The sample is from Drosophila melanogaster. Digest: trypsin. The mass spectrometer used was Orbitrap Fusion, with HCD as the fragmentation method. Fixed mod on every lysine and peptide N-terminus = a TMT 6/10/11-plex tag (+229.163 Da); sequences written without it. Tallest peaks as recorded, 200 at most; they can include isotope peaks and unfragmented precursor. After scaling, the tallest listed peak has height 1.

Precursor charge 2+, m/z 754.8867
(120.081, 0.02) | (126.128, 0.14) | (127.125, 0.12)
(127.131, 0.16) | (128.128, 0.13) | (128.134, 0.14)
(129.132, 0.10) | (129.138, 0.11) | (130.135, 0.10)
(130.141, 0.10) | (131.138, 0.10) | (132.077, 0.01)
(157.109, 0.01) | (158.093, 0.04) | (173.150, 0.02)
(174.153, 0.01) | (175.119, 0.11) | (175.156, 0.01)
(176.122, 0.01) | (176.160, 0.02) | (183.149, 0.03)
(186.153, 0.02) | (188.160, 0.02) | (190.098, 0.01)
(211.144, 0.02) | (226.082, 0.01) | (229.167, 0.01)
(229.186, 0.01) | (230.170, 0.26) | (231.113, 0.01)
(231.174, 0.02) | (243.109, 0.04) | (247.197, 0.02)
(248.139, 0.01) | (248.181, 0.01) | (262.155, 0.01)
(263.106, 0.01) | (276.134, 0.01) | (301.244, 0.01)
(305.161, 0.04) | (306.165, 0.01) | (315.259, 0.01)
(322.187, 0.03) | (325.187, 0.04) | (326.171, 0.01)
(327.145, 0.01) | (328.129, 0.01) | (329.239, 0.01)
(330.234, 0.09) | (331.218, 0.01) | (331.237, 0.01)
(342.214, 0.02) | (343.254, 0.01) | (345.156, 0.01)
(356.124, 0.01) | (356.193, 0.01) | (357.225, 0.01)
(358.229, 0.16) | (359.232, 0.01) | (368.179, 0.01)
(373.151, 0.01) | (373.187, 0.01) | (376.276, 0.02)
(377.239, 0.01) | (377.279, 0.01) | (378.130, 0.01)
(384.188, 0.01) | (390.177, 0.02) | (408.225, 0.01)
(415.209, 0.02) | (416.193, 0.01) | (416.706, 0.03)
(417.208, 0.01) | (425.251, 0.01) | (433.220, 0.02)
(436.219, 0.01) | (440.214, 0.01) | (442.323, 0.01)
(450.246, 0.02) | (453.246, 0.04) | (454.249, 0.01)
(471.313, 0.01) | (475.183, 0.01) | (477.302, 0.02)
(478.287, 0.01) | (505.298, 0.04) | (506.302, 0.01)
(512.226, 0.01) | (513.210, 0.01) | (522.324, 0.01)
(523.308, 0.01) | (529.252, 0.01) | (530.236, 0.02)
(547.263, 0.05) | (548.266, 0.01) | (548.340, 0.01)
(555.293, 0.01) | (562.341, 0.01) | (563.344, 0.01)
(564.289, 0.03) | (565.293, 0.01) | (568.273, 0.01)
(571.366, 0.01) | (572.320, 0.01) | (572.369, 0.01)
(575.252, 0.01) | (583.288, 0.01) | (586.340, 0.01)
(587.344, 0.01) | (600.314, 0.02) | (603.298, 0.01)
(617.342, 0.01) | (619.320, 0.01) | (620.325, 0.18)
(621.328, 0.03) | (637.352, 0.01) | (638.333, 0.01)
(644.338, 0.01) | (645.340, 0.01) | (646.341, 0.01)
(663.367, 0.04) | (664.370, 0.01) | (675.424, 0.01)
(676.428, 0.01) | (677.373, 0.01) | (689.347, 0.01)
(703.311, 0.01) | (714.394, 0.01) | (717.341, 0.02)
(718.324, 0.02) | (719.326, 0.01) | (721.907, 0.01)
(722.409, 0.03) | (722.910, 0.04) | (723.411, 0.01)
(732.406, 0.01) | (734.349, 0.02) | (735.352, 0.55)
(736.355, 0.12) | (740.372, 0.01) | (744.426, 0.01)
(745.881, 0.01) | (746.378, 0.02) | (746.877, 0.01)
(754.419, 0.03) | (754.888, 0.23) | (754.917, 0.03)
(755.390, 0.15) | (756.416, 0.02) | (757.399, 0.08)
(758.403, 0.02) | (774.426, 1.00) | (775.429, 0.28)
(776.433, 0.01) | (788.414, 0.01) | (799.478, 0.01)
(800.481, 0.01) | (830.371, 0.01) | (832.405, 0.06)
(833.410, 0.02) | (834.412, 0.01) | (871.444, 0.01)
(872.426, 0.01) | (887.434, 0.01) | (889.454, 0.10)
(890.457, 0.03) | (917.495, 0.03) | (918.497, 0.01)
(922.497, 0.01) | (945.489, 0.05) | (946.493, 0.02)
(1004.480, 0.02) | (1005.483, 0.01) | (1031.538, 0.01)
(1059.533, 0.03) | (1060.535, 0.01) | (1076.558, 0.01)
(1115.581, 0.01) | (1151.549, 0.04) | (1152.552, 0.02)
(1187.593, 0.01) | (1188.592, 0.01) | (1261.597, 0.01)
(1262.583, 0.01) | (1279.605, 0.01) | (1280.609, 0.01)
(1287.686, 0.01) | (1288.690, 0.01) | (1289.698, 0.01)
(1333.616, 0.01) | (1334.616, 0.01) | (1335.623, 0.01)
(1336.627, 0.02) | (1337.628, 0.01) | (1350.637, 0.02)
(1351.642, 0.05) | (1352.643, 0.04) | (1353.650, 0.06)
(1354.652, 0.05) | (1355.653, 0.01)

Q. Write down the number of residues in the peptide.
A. 10 residues in total.

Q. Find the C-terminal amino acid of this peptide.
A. It is arginine (R).

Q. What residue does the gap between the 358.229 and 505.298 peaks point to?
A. Subtraction gives 147.069, which matches the residue mass of phenylalanine (F) (147.068).

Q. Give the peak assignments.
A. y1 (175.12) | y2 (322.19) | y3 (450.25) | y4 (564.29) | y5 (677.37) | y6 (774.43) | y7 (889.45) | y8 (1004.48) | y9 (1151.55) | b1 (358.23) | b2 (505.30) | b3 (620.33) | b4 (735.35) | b5 (832.41) | b6 (945.49) | b7 (1059.53) | b8 (1187.59) | y1-H2O (157.11) | y1-NH3 (158.09) | y2-NH3 (305.16) | y3-NH3 (433.22) | y4-NH3 (547.26) | y6-NH3 (757.40) | y7-H2O (871.44) | y7-NH3 (872.43) | b3-NH3 (603.30) | b4-H2O (717.34) | b4-NH3 (718.32) | a1 (330.23) | a2 (477.30) | a6 (917.50) | a7 (1031.54) | p-H2O^2 (745.88) | p-NH3^2 (746.38) | p^2 (754.89) | int. PI-CO (183.15) | int. PI (211.14) | int. NQ (243.11) | int. QF-CO (248.14) | int. QF (276.13) | int. PIN (325.19) | int. DPI (326.17) | int. INQ (356.19) | int. FDD (378.13) | int. NQF (390.18) | int. DPIN (440.21) | int. PINQ (453.25) | int. FDDP (475.18) | int. PINQF (600.31) | Imm-F (120.08) | intact tag (230.17) | reporter ion (126.13) | reporter ion (127.13) | reporter ion (127.13) | reporter ion (128.13) | reporter ion (128.13) | reporter ion (129.13) | reporter ion (129.14) | reporter ion (130.14) | reporter ion (130.14) | reporter ion (131.14) | y1 M+1 (176.12) | intact tag M+1 (231.17) | y2-NH3 M+1 (306.17) | a1 M+1 (331.24) | b1 M+1 (359.23) | int. PINQ M+1 (454.25) | b2 M+1 (506.30) | y4-NH3 M+1 (548.27) | y4 M+1 (565.29) | b3 M+1 (621.33) | b4-NH3 M+1 (719.33) | b4 M+1 (736.36) | p-NH3^2 M+1 (746.88) | p^2 M+1 (755.39) | y6-NH3 M+1 (758.40) | y6 M+1 (775.43) | y6 M+2 (776.43) | b5 M+1 (833.41) | b5 M+2 (834.41) | y7 M+1 (890.46) | a6 M+1 (918.50) | b6 M+1 (946.49) | y8 M+1 (1005.48) | b7 M+1 (1060.54) | y9 M+1 (1152.55) | b8 M+1 (1188.59)

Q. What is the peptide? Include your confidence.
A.
1. QFDDPINQFR, 0.99

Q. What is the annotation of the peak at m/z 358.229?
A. For m/z 358.229, the assignment is b1: the first residue (Q), charge 1+.

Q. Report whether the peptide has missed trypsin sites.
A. It has none.

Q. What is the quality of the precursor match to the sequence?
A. Expected m/z 754.8884; deviation -2.2 ppm.

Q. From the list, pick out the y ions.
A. y1, y2, y3, y4, y5, y6, y7, y8 and y9.